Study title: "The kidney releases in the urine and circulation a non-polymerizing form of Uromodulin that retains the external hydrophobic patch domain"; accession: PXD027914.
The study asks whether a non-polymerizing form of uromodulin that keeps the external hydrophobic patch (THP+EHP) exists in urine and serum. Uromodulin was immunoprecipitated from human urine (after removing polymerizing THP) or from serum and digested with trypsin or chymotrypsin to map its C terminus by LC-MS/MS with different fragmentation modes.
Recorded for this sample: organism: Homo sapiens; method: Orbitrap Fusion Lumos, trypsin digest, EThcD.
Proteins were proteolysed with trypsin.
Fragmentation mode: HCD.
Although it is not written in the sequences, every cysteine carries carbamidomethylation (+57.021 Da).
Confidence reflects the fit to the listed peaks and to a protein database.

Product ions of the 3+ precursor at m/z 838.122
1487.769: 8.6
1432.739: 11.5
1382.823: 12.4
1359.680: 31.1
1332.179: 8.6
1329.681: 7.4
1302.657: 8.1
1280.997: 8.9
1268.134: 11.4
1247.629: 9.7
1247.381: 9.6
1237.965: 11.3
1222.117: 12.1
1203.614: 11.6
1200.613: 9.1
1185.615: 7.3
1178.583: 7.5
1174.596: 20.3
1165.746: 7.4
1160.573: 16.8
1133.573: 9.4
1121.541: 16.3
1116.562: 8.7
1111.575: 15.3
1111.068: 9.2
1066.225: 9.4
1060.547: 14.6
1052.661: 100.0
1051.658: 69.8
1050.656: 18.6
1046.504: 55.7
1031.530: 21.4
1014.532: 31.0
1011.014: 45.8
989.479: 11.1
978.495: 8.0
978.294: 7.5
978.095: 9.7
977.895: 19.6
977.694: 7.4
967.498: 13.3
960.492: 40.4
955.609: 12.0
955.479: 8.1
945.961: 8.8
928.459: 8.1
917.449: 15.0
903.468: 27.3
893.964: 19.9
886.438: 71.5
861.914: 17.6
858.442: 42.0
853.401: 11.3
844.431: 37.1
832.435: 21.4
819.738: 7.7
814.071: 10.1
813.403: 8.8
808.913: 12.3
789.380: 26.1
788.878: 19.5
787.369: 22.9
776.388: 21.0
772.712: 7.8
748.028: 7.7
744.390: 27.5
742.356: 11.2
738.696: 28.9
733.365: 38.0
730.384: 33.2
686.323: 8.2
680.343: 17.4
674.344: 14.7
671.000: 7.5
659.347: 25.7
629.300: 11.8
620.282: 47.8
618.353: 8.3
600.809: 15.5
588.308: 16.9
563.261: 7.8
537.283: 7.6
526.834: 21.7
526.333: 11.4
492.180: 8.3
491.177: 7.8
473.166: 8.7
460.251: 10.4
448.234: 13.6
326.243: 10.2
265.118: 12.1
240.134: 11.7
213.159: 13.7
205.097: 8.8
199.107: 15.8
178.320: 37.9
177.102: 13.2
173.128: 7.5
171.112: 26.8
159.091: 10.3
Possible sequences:
#1 LVLLGDKDQLASVEAGAVLGDLCR (confidence 0.90)
Chemical formula: C108H186N30O36S; Theoretical neutral mass: 2511.3367 Da; Explained intensity: 19%; Bonds covered: 11 of 23; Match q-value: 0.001; Precursor neutral mass: 2511.344 Da
Explained peaks:
886.438,y8-17
620.282,y5
960.492,y9
733.365,y6
903.468,y8
1031.530,y10
832.435,y7
1160.573,y11
213.159,b2
448.234,y3
326.243,b3
618.353,b12-18^2
563.261,y4